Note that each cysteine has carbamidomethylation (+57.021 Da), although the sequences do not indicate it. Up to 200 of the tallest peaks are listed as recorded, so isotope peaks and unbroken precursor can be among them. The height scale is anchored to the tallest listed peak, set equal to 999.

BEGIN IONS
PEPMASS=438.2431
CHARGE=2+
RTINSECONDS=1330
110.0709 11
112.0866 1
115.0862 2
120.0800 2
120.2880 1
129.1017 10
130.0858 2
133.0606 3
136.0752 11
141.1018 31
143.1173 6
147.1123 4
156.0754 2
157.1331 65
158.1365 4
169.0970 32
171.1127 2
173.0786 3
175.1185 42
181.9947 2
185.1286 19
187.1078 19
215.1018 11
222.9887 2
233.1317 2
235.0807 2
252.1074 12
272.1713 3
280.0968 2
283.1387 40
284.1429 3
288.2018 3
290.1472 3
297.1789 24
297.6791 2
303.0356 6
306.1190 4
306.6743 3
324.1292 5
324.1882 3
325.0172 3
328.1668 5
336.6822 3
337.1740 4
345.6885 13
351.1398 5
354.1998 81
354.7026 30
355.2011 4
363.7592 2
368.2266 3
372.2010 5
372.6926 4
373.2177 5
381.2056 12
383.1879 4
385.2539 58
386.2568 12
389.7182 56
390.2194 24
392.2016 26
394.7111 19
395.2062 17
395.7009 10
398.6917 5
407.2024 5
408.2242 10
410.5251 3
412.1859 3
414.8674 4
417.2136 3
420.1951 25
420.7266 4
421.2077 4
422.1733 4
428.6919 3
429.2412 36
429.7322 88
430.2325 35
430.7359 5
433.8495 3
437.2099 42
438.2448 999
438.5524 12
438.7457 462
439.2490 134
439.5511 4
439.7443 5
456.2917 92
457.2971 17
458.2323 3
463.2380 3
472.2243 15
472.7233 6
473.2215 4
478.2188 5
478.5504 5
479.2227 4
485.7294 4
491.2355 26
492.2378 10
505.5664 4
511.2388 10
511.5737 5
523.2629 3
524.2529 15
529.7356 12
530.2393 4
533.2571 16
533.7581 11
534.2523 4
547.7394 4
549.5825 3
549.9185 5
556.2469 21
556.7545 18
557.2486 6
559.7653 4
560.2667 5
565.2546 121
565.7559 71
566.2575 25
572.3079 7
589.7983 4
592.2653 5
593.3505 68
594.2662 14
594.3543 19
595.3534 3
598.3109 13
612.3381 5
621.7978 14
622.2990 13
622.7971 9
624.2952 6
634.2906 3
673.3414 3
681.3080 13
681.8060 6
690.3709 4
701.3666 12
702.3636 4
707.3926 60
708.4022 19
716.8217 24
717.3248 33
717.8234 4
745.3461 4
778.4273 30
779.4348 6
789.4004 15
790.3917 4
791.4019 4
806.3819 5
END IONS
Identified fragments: 175.1185 -> y1 +R; 288.2018 -> y2 +L; 385.2539 -> y3 +P; 456.2917 -> y4 +A; 593.3505 -> y5 +H; 297.1789 -> y5++; 707.3926 -> y6 +N; 354.1998 -> y6++; 778.4273 -> y7 +A; 389.7182 -> y7++; 169.0970 -> b2 +PA; 283.1387 -> b3 +N; 420.1951 -> b4 +H; 491.2355 -> b5 +A; 701.3666 -> b7 +PL; 368.2266 -> y3-NH3; 690.3709 -> y6-NH3; 345.6885 -> y6-NH3++; 381.2056 -> y7-NH3++; 141.1018 -> a2; 392.2016 -> a4; 463.2380 -> a5; 429.2412 -> prec-H2O++; 429.7322 -> prec-NH3++; 438.2448 -> prec++; 252.1074 -> NH internal; 110.0709 -> H immonium; 112.0866 -> R-NH3 immonium; 284.1429 -> b3 isotope; 297.6791 -> y5++ isotope; 354.7026 -> y6++ isotope; 355.2011 -> y6++ 2nd isotope; 386.2568 -> y3 isotope; 390.2194 -> y7++ isotope; 430.2325 -> prec-NH3++ isotope; 430.7359 -> prec-NH3++ 2nd isotope; 438.7457 -> prec++ isotope; 439.2490 -> prec++ 2nd isotope; 457.2971 -> y4 isotope; 492.2378 -> b5 isotope; 594.3543 -> y5 isotope; 595.3534 -> y5 2nd isotope; 702.3636 -> b7 isotope; 708.4022 -> y6 isotope; 779.4348 -> y7 isotope
Possible peptides:
1. PANHAPLR, very high
Monoisotopic mass: 874.4773 Da | Precursor error: -6.5 ppm | Share of listed intensity explained: 72% | Backbone bonds with an ion: 7 of 7 | Protein match: Catenin beta-1 (CTNNB1, P35222) | Residues: 521-528 | Precursor neutral mass: 874.472 Da | Residues the ladder does not order: none

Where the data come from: The sample analysed here came from Homo sapiens. How were the ions fragmented? By HCD.